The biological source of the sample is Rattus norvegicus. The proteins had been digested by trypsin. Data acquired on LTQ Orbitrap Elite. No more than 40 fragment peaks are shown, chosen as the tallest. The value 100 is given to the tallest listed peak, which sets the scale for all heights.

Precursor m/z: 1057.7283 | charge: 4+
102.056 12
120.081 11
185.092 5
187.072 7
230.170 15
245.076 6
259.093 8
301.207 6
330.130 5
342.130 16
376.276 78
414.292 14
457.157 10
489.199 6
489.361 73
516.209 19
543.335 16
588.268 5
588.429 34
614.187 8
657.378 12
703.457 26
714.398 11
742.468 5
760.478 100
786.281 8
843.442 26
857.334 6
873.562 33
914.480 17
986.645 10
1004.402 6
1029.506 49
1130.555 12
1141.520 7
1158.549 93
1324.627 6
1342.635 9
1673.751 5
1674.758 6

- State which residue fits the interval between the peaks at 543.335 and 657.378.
  The gap comes to 114.043. The residue that fits is asparagine (N), residue mass 114.043.

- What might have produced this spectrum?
  [TMT6plex]-ALENGEADEPSFS[Phospho]DPEDFVDDVS[Phospho]EEELLGDVLK[TMT6plex] (confidence 90%); alternatively [TMT6plex]-ALENGEADEPS[Phospho]FSDPEDFVDDVS[Phospho]EEELLGDVLK[TMT6plex] (confidence 5%)

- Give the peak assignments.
  102.056 [immonium E] | 120.081 [immonium F] | 185.092 [PS internal] | 187.072 [GE internal] | 230.170 [tag ion] | 245.076 [DE internal] | 259.093 [EE internal] | 301.207 [b1] | 330.130 [VDD internal] | 342.130 [DEP internal] | 376.276 [y1] | 414.292 [b2] | 457.157 [DPED internal] | 489.199 [PEDF internal] | 489.361 [y2] | 543.335 [b3] | 588.268 [PEDFV internal] | 588.429 [y3] | 614.187 [PSFS[Phospho]D internal] | 657.378 [b4] | 703.457 [y4] | 714.398 [b5] | 742.468 [y5-H2O] | 760.478 [y5] | 843.442 [b6] | 873.562 [y6] | 914.480 [b7] | 986.645 [y7] | 1029.506 [b8] | 1130.555 [a9] | 1141.520 [b9-NH3] | 1158.549 [b9] | 1324.627 [b11-H2O] | 1342.635 [b11] | 1673.751 [b14-H3PO4] | 1674.758 [b14-H3PO4+i]

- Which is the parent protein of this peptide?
  Eukaryotic translation initiation factor 3 subunit B (Eif3b, Q4G061), residues 125 to 157.

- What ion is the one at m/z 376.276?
  m/z 376.276 corresponds to y1, i.e. the last residue (K), charge 1+.

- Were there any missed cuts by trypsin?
  No.

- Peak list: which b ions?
  b1, b2, b3, b4, b5, b6, b7, b8, b9 and b11.